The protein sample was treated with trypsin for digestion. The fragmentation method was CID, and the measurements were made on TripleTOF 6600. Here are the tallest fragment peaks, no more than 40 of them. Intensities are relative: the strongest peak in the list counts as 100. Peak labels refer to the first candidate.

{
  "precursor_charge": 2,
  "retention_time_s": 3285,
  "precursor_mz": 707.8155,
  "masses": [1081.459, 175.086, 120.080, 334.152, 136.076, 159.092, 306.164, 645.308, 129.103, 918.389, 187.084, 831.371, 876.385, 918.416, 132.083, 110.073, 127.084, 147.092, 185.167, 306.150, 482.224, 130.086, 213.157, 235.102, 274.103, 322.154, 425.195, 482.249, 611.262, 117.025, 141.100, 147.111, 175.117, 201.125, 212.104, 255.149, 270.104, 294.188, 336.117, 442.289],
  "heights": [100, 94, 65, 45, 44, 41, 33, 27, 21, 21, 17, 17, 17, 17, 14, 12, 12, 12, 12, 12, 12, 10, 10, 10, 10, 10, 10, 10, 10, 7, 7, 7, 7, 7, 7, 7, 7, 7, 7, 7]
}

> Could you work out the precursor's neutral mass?
Neutral mass: 1413.616 Da; formula: (m/z − 1.00728) × 2.

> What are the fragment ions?
- immonium F, 120.080
- y1-H2O, 129.103
- y1-NH3, 130.086
- immonium Y, 136.076
- y1, 147.111
- immonium W, 159.092
- internal SAD, 274.103
- a2, 306.164
- b2, 334.152
- internal DYG, 336.117
- y4, 482.249
- y5, 645.308
- y7, 831.371
- y8, 918.416
- y9, 1081.459

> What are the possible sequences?
FWYSADYGMFK
Certainty: very high

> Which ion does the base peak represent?
Ion: y9. m/z: 1081.459. Corresponds to the last 9 residues (YSADYGMFK), charge 1+.

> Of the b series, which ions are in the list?
b2.